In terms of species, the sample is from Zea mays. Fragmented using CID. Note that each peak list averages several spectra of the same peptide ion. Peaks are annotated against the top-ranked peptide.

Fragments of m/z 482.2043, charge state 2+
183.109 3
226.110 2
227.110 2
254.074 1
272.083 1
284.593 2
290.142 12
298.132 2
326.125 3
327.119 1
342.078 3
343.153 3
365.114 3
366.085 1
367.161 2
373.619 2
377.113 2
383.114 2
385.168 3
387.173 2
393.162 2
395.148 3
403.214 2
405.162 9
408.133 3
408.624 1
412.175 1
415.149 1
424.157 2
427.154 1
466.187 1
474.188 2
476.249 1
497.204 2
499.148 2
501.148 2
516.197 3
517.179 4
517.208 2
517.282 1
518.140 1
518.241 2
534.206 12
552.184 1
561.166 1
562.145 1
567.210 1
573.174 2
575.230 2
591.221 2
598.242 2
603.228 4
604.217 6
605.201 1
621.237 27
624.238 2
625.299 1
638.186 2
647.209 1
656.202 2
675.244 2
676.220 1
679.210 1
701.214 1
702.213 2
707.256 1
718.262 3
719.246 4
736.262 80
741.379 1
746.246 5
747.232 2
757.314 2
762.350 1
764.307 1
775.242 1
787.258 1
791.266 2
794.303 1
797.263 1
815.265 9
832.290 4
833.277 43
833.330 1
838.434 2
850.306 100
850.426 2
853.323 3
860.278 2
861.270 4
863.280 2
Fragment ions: 290.142 [y2], 405.162 [y3], 534.206 [y4], 621.237 [y5], 736.262 [y6], 850.306 [y7], 343.153 [b3], 516.197 [y4-18], 517.179 [y4-17], 603.228 [y5-18], 604.217 [y5-17], 718.262 [y6-18], 719.246 [y6-17], 832.290 [y7-18], 833.277 [y7-17], 326.125 [b3-17], 412.175 [b4-18], 517.208 [y4-18 isotope]
Sequences that fit:
* INDSEDDR, probability 99%
Chemical formula: C36H58N12O19; Calculated mass: 962.3941 Da; Matched intensity: 70%; Backbone bonds with an ion: 6 of 7